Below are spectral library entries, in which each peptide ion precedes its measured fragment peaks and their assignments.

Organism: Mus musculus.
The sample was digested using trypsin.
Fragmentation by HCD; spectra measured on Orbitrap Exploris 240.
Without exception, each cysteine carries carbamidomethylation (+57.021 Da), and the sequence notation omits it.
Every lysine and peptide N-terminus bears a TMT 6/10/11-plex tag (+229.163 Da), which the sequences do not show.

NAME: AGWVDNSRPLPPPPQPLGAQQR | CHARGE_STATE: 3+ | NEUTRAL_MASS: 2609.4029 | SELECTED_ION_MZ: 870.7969
No.	m/z	I(rel)	ion
1	112.085	15	R-NH3 immonium
2	115.085	12
3	158.090	8	y1-NH3
4	167.115	7	internal PP-CO
5	175.116	41	y1
6	183.146	18	internal PL-CO
7	195.109	12	internal PP
8	211.140	11	internal PL
9	226.115	15	internal PQ
10	227.110	9
11	228.100	9
12	230.166	82	whole tag
13	257.120	9	internal QQ
14	268.161	11	internal PLG
15	273.208	20	a1
16	286.146	13	y2-NH3
17	301.202	31	b1
18	303.172	7	y2
19	323.167	13	internal PPQ
20	339.197	8	internal QPL
21	358.178	8	internal NSR
22	358.223	27	b2
23	463.301	8
24	467.254	7	internal PLGAQ
25	474.920	18
26	516.305	27	a3
27	517.268	13	internal PPPPQ
28	540.316	12
29	544.299	50	b3
30	544.788	8
31	546.292	51	y10^2
32	558.285	46	b8^2
33	560.351	15
34	568.311	8
35	594.819	26	y11^2
36	598.297	12	b9-NH3^2
37	606.814	10	b9^2
38	615.371	8
39	643.372	35
40	643.846	12
41	647.384	13
42	649.354	70
43	655.351	8
44	663.351	69	b10^2
45	672.371	8	y6
46	689.879	11
47	690.382	12
48	709.387	7
49	711.876	32	b11^2
50	752.391	24	y7-NH3
51	758.390	96	b5
52	760.401	47	b12^2
53	769.418	66	y7
54	808.926	18	b13^2
55	857.455	10	b14^2
56	865.123	12	parent-NH3^3
57	865.966	11
58	872.431	27	b6
59	897.474	11	y8
60	907.484	33
61	918.485	14	y17-NH3^2
62	921.480	45	b15^2
63	926.994	82	y17^2
64	931.463	7	a7
65	959.460	15	b7
66	961.447	7
67	976.490	30
68	985.007	7
69	994.525	52	y9
70	1031.547	10
71	1034.042	8	y19^2
72	1034.548	14	y19^2 13C
73	1055.557	14
74	1070.542	7
75	1073.542	7
76	1074.549	25	y10-NH3
77	1084.573	7
78	1091.577	85	y10
79	1098.533	40	b8-NH3
80	1127.577	12
81	1140.577	9
82	1143.584	7
83	1155.590	22	y21^2
84	1156.089	41	y21^2 13C
85	1171.599	18	y11-NH3
86	1188.627	69	y11
87	1191.106	16
88	1191.609	30
89	1218.116	10
90	1218.615	19
91	1226.624	28
92	1227.126	67
93	1268.653	24	y12-NH3
94	1280.680	11
95	1285.679	100	y12
96	1297.699	12	a10
97	1308.666	21	b10-NH3
98	1325.695	7	b10
99	1326.698	9	b10 13C
100	1495.812	75	y14
Chance of being right: 99%

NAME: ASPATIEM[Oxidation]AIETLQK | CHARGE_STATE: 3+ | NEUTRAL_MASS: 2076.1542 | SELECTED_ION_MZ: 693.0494
No.	m/z	I(rel)	ion
1	110.070	2
2	120.079	6
3	136.074	4
4	157.131	7	internal AI-CO
5	167.079	3	internal SP-H2O
6	173.147	2
7	175.153	2
8	185.089	3	internal SP
9	185.125	4	internal AI
10	186.150	2
11	187.141	5	internal TI-CO
12	188.156	3
13	191.082	7	internal M[Oxidation]A-CO
14	195.073	4
15	196.057	2
16	213.083	8	internal ET-H2O
17	215.136	8	internal TI
18	219.076	5	internal M[Oxidation]A
19	228.100	7
20	230.166	22	whole tag
21	231.095	2	internal ET
22	243.130	11	internal IE
23	248.177	2
24	259.071	11	internal EM[Oxidation]-H2O
25	277.081	16	internal EM[Oxidation]
26	284.119	2
27	301.203	5	b1
28	320.182	6
29	326.165	6	internal TIE-H2O
30	329.187	8
31	330.107	8	internal EM[Oxidation]A-H2O
32	330.265	2
33	332.158	5	internal M[Oxidation]AI
34	334.185	3
35	343.249	2
36	344.176	5	internal TIE
37	348.117	7	internal EM[Oxidation]A
38	362.727	6
39	372.154	2	internal IEM[Oxidation]-H2O
40	375.268	4
41	376.270	54	y1
42	376.723	23
43	385.728	15
44	388.233	15	b2
45	390.163	6	internal IEM[Oxidation]
46	428.234	3
47	441.243	7
48	450.249	20
49	463.301	2
50	475.338	2
51	486.316	5	y2-H2O
52	487.300	14	y2-NH3
53	503.322	3
54	504.326	59	y2
55	512.784	2
56	513.287	6
57	514.760	10
58	515.297	2
59	523.765	10
60	527.284	5
61	528.326	5	a4
62	556.321	29	b4
63	559.284	4
64	569.828	13
65	613.341	5
66	617.409	29	y3
67	629.373	10	a5
68	639.356	39	b5-H2O
69	642.388	2
70	656.365	2
71	657.366	100	b5
72	673.712	2
73	691.336	3
74	700.440	3	y4-H2O
75	701.431	2	y4-NH3
76	718.454	34	y4
77	724.443	3
78	726.422	3
79	742.453	11	a6
80	752.439	11	b6-H2O
81	770.448	49	b6
82	829.319	2
83	829.483	13	y5-H2O
84	830.472	3	y5-NH3
85	840.460	2
86	847.494	38	y5
87	848.438	2
88	867.694	2
89	871.494	5	a7
90	881.478	3	b7-H2O
91	899.488	42	b7
92	960.574	10	y6
93	982.521	10	b8-CH4SO
94	1031.612	3	y7
95	1046.525	9	b8
96	1053.560	8	b9-CH4SO
97	1089.563	2	a9
98	1117.554	12	b9
99	1173.540	2
100	1323.775	2
Chance of being right: 99%

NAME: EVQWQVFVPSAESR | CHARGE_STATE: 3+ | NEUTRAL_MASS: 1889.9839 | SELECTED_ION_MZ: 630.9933
No.	m/z	I(rel)	ion
1	110.070	1
2	112.085	3	R-NH3 immonium
3	120.079	25	F immonium
4	132.079	3
5	133.041	1
6	157.095	3	internal PS-CO
7	158.090	4	y1-NH3
8	159.074	2	internal SA
9	159.089	46	W immonium
10	167.079	2	internal PS-H2O
11	170.057	2
12	175.116	8	y1
13	185.089	4	internal PS
14	187.084	7
15	201.084	1	internal AE
16	202.115	1
17	204.110	6
18	210.120	1
19	219.146	7	internal VF-CO
20	228.104	2
21	228.130	2	internal VQ
22	230.166	10	whole tag
23	238.115	4	internal PSA-H2O
24	245.121	4	y2-NH3
25	247.140	4	internal VF
26	248.177	1
27	256.125	4	internal PSA
28	262.147	15	y2
29	270.119	2
30	279.672	1
31	288.114	2	internal SAE
32	293.669	2
33	298.114	9
34	315.140	7	y6-NH3^2
35	323.657	4	y6^2
36	331.213	2	a1
37	356.150	2
38	357.171	2
39	359.207	11	b1
40	364.197	6
41	372.710	2
42	376.270	5
43	378.194	3
44	385.166	6	internal PSAE
45	386.708	7
46	391.188	1	y3
47	430.280	6	a2
48	450.736	3
49	458.274	25	b2
50	462.224	4	y4
51	463.300	3
52	475.300	7
53	489.223	2
54	489.352	2
55	500.269	3
56	545.634	1
57	549.254	15	y5
58	558.337	8	a3
59	575.277	1
60	576.380	1
61	585.325	1
62	586.272	2
63	586.331	100	b3
64	590.398	1
65	598.283	1
66	612.268	1
67	622.371	1
68	628.294	3	y6-H2O
69	629.278	8	y6-NH3
70	643.351	1
71	644.383	1
72	646.305	69	y6
73	656.357	1
74	676.230	1
75	728.345	2	y7-NH3
76	728.422	1
77	743.411	2
78	744.411	8	a4
79	745.369	11	y7
80	771.405	9
81	772.407	21	b4
82	779.907	1
83	789.431	6
84	806.412	1
85	872.469	6	a5
86	884.440	1
87	892.437	24	y8
88	900.462	30	b5
89	907.765	1
90	937.358	2
91	954.507	1
92	971.537	2	a6
93	982.502	2	b6-NH3
94	991.502	12	y9
95	999.530	9	b6
96	1146.593	2	b7
97	1470.267	1
98	1564.032	1
99	1789.880	1
100	1884.864	1
Chance of being right: 99%

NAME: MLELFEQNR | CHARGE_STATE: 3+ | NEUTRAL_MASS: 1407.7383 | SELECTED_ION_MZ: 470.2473
No.	m/z	I(rel)	ion
1	112.085	6	R-NH3 immonium
2	120.079	96	F immonium
3	121.738	6
4	150.119	6
5	152.361	6
6	156.100	5
7	158.090	7	y1-NH3
8	159.774	7
9	165.459	6
10	172.895	6
11	175.116	15	y1
12	175.913	8
13	181.077	7
14	212.099	9
15	228.106	33
16	230.167	8	whole tag
17	257.371	7
18	273.907	6
19	289.157	8	y2
20	333.210	10	a1
21	343.249	9
22	361.205	32	b1
23	399.203	9	y3-H2O
24	417.215	21	y3
25	442.316	13
26	449.371	7
27	456.801	7
28	460.811	6
29	474.287	53	b2
30	511.741	6
31	528.242	13	y4-H2O
32	541.383	7
33	546.254	42	y4
34	575.333	19	a3
35	603.328	100	b3
36	637.038	7
37	688.414	11	a4
38	693.320	25	y5
39	716.410	15	b4
40	755.404	7
41	883.530	7
42	901.457	7
Chance of being right: 99%

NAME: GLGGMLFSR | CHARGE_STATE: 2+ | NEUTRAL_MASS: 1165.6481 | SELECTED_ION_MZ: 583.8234
No.	m/z	I(rel)	ion
1	110.070	6
2	112.059	2
3	112.085	9	R-NH3 immonium
4	112.171	2
5	113.070	1
6	115.085	5
7	116.069	8
8	120.079	51	F immonium
9	142.157	3
10	157.106	2	y1-H2O
11	158.090	15	y1-NH3
12	173.147	2
13	175.116	43	y1
14	176.157	2
15	186.150	2
16	188.157	6
17	202.116	3
18	207.110	3	internal FS-CO
19	220.126	1
20	227.111	2
21	228.131	2	internal LGG
22	230.166	27	whole tag
23	233.161	4	internal LF-CO
24	235.104	4	internal FS
25	244.137	2	y2-H2O
26	245.121	16	y2-NH3
27	246.087	4	internal GGM
28	248.177	2
29	259.192	5	a1
30	261.156	3	internal LF
31	262.147	7	y2
32	283.172	1
33	287.187	14	b1
34	302.149	2	internal GML
35	327.161	1
36	331.175	4
37	340.192	2
38	359.170	5	internal LGGM
39	364.193	2
40	372.275	10	a2
41	374.176	2
42	376.270	6
43	388.194	2
44	392.187	12	y3-NH3
45	400.270	7	b2
46	409.213	4	y3
47	411.229	2
48	416.190	2
49	435.229	2
50	444.256	2
51	457.291	5	b3
52	478.240	1
53	484.250	1
54	486.317	3	a4
55	487.226	1
56	488.225	2
57	491.233	1
58	491.295	1
59	501.277	2
60	504.327	2
61	505.268	3	y4-NH3
62	506.236	1
63	514.311	39	b4
64	522.295	5	y4
65	548.314	3
66	568.818	1
67	569.352	2
68	572.315	1
69	573.314	1
70	574.817	8	parent-H2O^2
71	617.355	35	a5
72	644.347	2
73	645.349	100	b5
74	653.332	3	y5
75	697.318	2
76	710.353	5	y6
77	723.386	1
78	730.436	19	a6
79	749.367	1	y7-H2O
80	758.430	59	b6
81	767.374	18	y7
82	877.502	8	a7
83	880.455	10	y8
84	905.496	13	b7
85	919.466	1
86	937.476	21
87	964.528	2
88	973.475	1
89	979.500	2
90	982.505	1
91	990.500	4
92	991.489	9
93	992.487	10
94	994.499	9
95	1008.512	49
96	1009.512	70
97	1011.521	38
98	1012.520	41
99	1038.510	1
100	1039.509	2
Chance of being right: 99%